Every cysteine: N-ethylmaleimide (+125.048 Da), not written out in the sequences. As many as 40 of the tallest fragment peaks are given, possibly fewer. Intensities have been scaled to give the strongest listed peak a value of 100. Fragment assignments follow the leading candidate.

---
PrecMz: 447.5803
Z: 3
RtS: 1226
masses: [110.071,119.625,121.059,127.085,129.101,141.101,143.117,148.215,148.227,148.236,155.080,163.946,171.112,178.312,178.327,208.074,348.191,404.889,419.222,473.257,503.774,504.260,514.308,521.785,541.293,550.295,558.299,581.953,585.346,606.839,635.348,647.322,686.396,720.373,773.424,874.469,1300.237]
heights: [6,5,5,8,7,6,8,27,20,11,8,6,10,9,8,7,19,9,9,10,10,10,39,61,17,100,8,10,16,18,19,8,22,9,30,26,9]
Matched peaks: 514.308 (y4+); 585.346 (y5+); 686.396 (y6+); 773.424 (y7+); 874.469 (y8+); 473.257 (y9++); 521.785 (y10++); 550.295 (y11++); 606.839 (y12++); 635.348 (y13++); 129.101 (y1-H2O+); 541.293 (y11-H2O++); 127.085 (internal GP-CO); 143.117 (internal GL-CO); 155.080 (internal GP); 171.112 (internal GL)
Leading candidate: AGLGPATSTAPNRK
Confidence in the match: 99%
Other possibilities: none
Modified residues: none; Monoisotopic mass: 1339.7208 Da; Share of listed intensity explained: 65%; Bonds covered: 10 of 13; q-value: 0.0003; Precursor neutral mass: 1339.719 Da; Stretches of unproven order: P11-K14

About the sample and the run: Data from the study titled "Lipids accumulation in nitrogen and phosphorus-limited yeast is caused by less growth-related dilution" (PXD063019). Organisms in this study: Yarrowia lipolytica and Rhodotorula toruloides. Proteolysis was carried out with trypsin. Fragmented using HCD.